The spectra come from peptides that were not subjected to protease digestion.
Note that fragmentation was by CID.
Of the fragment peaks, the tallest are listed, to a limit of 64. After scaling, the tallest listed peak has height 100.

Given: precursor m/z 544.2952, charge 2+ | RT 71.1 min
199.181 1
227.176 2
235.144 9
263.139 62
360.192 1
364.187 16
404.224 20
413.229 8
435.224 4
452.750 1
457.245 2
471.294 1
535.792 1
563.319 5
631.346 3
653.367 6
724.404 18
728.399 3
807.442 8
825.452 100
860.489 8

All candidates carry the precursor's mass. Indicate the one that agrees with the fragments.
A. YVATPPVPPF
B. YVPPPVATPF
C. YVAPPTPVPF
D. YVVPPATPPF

Option B. Matches (b and y ions) = 6 for A, 10 for B, 2 for C and 4 for D.

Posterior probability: 99%
Assigned peaks:
825.452: b8
263.139: b2
724.404: b7
364.187: y3
235.144: a2
807.442: b8-H2O
653.367: b6
563.319: int PPPVAT
435.224: y4
728.399: y7
631.346: y6
457.245: b4
360.192: b3